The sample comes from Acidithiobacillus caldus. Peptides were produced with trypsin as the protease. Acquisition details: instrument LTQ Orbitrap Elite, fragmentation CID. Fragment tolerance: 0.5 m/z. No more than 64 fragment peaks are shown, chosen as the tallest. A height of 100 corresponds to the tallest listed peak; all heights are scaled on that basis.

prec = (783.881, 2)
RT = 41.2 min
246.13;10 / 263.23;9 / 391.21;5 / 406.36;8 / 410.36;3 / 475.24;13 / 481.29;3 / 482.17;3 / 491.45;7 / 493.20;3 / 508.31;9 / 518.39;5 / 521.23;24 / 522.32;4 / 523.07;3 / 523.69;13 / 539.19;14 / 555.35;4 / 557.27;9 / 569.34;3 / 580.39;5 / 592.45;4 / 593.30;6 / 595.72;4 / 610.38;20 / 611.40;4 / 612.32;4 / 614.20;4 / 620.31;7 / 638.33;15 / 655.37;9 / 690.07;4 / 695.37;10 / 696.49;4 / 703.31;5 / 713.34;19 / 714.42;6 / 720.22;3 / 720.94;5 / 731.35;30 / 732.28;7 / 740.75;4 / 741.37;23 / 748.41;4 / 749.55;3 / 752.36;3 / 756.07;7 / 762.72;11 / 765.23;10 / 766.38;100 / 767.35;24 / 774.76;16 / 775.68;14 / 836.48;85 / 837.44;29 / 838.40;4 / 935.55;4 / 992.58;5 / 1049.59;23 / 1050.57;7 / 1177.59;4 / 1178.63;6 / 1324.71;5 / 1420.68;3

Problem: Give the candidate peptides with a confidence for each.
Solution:
#1 TSEAEGGVPQGYMIK (99%)

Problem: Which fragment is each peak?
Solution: 391.21 = y3 | 836.48 = y7 | 935.55 = y8 | 992.58 = y9 | 1049.59 = y10 | 1178.63 = y11 | 690.07 = y13++ | 518.39 = b5 | 731.35 = b8 | 1420.68 = b14 | 593.30 = y5-H2O | 557.27 = b6-H2O | 614.20 = b7-H2O | 713.34 = b8-H2O | 703.31 = a8 | 774.76 = precursor-H2O++ | 714.42 = b8-H2O isotope | 732.28 = b8 isotope | 837.44 = y7 isotope | 1050.57 = y10 isotope

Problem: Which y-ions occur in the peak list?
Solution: y3, y7, y8, y9, y10, y11 and y13.

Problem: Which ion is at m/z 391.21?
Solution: The identity of the m/z 391.21 peak is y3: the last 3 residues (MIK), charge 1+.